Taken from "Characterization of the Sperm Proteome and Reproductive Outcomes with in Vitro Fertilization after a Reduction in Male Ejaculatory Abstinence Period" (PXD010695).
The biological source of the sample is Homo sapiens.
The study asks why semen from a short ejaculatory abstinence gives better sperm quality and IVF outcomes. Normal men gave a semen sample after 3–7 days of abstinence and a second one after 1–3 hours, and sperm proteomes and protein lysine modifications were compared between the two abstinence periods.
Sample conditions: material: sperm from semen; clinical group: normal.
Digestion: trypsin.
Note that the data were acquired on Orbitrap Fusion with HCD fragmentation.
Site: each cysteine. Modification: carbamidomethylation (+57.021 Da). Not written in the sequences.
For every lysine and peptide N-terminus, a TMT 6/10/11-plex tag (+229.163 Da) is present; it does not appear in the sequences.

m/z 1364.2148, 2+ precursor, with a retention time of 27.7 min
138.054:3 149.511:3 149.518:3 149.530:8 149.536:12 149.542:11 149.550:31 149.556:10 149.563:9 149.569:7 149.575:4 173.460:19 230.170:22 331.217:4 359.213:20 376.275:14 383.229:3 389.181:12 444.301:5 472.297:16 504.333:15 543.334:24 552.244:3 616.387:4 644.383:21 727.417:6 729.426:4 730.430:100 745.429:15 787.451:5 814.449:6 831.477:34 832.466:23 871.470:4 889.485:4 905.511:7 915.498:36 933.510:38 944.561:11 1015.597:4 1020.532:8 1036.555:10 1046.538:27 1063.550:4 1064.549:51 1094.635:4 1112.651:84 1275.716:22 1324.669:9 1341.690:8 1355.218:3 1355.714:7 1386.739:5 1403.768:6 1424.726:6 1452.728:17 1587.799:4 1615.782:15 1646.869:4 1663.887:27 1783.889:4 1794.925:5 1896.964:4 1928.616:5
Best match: ELATTSTMPYQYPALTPEQK (near certain)
Modifications: only the fixed ones
Chemical formula: C117[13C]8H197N25[15N]2O38S
Theoretical neutral mass: 2726.4243 Da
Precursor error: -3.4 ppm
Backbone bonds with an ion: 17 of 19
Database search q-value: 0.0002
Protein: Isoform 2 of Fructose-bisphosphate aldolase A (ALDOA, P04075-2)
Observed mass: 2726.415 Da
Order not fixed by the main ion series: P9-Y10, P17-E18
Peak assignments: y4 at 730.43; y8 at 1112.65; b8 at 1064.55; b7 at 933.51; b7-H2O at 915.50; y5 at 831.48; y12 at 1663.89; b8-H2O at 1046.54; b3 at 543.33; b6 at 832.47; y9 at 1275.72; tag ion at 230.17; b4 at 644.38; b1 at 359.21; b11 at 1452.73; b2 at 472.30; y2 at 504.33; b12 at 1615.78; b5 at 745.43; y1 at 376.28; int PYQ at 389.18; y6 at 944.56; a8 at 1036.56; b10 at 1324.67; precursor-NH3²⁺ at 1355.71; a7 at 905.51; b6-H2O at 814.45; b5-H2O at 727.42; y10 at 1403.77; a11 at 1424.73; y13 at 1794.93; a2 at 444.30; y10-NH3 at 1386.74; b15 at 1896.96; a12 at 1587.80; y8-H2O at 1094.64; a1 at 331.22; y12-NH3 at 1646.87; y7 at 1015.60; b14 at 1783.89; a4 at 616.39; int PYQY at 552.24; int PALT at 383.23; precursor-H2O²⁺ at 1355.22